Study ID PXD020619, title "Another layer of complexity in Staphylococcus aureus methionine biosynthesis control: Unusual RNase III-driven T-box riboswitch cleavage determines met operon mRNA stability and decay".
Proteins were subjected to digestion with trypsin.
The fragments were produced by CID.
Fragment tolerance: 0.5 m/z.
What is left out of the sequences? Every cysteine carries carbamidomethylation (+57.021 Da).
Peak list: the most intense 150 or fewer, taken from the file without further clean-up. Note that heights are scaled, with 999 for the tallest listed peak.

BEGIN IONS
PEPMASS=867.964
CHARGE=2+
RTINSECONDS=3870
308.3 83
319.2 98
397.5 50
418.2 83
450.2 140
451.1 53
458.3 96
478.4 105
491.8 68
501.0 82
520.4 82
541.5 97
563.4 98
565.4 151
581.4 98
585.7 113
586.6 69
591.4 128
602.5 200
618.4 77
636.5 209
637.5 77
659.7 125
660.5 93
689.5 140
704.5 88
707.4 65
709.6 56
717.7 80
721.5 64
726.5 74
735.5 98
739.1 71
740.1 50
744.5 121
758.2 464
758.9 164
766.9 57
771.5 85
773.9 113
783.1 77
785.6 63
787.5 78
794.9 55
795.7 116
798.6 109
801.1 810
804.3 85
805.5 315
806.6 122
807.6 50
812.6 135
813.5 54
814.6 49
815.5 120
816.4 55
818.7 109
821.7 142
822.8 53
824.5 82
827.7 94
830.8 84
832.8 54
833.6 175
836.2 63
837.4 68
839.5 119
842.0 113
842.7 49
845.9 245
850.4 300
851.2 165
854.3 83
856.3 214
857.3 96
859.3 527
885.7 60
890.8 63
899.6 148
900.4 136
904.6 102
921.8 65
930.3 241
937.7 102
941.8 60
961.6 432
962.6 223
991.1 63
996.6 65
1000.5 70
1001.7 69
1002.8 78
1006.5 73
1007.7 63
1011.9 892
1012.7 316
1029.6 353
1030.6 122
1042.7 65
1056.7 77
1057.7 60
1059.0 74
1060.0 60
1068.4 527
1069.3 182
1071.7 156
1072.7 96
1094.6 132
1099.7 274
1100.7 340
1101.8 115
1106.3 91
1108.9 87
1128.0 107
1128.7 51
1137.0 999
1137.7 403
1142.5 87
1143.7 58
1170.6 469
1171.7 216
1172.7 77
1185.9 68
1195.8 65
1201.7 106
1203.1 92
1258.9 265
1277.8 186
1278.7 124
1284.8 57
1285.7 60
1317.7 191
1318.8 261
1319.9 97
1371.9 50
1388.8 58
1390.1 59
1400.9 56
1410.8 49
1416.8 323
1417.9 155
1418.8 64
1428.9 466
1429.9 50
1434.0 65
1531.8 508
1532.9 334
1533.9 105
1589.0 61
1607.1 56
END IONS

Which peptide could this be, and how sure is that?
VAMRPGSVTTVAFVDGK
Assignment confidence: 99%

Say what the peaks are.
319.2 [y3+], 418.2 [y4+], 458.3 [b4+], 565.4 [y5+], 618.4 [y6-H2O+], 636.5 [y6+], 637.5 [y6+ isotope], 717.7 [y14++], 735.5 [y7+], 783.1 [y15++], 798.6 [b8+], 818.7 [y16++], 859.3 [prec-H2O++], 899.6 [b9+], 937.7 [y9+], 1000.5 [b10+], 1099.7 [b11+], 1170.6 [b12+], 1171.7 [b12+ isotope], 1277.8 [y13+], 1278.7 [y13+ isotope], 1317.7 [b13+], 1388.8 [a14+], 1416.8 [b14+], 1417.9 [b14+ isotope], 1531.8 [b15+], 1532.9 [b15+ isotope], 1589.0 [b16+]

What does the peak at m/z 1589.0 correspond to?
The signal at m/z 1589.0 corresponds to b16+, namely the first 16 residues (VAMRPGSVTTVAFVDG), charge 1+.